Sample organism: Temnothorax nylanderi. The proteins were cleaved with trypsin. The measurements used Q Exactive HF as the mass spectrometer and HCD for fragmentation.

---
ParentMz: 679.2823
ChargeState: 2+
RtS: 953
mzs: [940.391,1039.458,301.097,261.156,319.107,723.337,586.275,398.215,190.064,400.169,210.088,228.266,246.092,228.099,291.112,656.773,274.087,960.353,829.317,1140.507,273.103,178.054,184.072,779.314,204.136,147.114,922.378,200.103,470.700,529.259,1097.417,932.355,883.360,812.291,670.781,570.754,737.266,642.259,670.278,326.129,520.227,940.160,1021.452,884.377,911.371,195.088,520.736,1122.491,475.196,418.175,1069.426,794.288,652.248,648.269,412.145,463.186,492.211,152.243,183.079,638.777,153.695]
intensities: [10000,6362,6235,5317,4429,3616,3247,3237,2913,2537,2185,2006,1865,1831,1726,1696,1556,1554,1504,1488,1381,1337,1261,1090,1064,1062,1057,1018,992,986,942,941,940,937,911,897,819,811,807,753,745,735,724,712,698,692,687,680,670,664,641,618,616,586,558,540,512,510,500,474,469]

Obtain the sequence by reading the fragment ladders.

At charge 2+, a precursor m/z of 679.2823 gives a neutral mass of 1356.550 Da.

The y series goes from the C-terminus, and its starting value is water plus a proton (19.018):
y1 147.114: +128.096 = K
y2 204.136: +57.022 = G
y3 261.156: +57.020 = G
y4 398.215: +137.059 = H
y5 529.259: +131.044 = M
y6 586.275: +57.016 = G
y7 723.337: +137.062 = H
y8 883.360: +160.023 = C(+57.02)
y9 940.391: +57.031 = G
y10 1039.458: +99.067 = V
y11 1140.507: +101.049 = T
The gap from the last y ion to the whole peptide (MH+) is 217.05, which corresponds to C(+57.02) with the terminal +57.02

The b series is read from the N-terminus and starts from a proton (1.007):
b(n) 319.107: +318.100 = an open gap
b(n) 418.175: +99.068 = V
b(n) 475.196: +57.021 = G
b(n) 829.317: +354.121 = an open gap
b(n) 960.353: +131.036 = M
b(n) 1097.417: +137.064 = H
What remains between the final b ion and the whole peptide (MH+, less water)? 242.13 = a gap that may be E + L/I, or K + N (this step gives no order)

For the matched peptide, (cam)-C(cam)TVGC(cam)HGMHGGK, the calculated mass is 1356.549 Da.

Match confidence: 0.90
Ions assigned:
147.114: y1
190.064: a1
195.088: int(HG)
204.136: y2
261.156: y3
291.112: a2
301.097: b2-H2O
319.107: b2
326.129: int(HGM)
398.215: y4
400.169: b3-H2O
418.175: b3
463.186: int(HGMH)
470.700: y9++
475.196: b4
520.227: y10++
529.259: y5
570.754: y11++
586.275: y6
670.278: precursor-H2O++
670.781: precursor-NH3++
723.337: y7
829.317: b7
883.360: y8
932.355: a8
940.391: y9
960.353: b8
1039.458: y10
1097.417: b9
1122.491: y11-H2O
1140.507: y11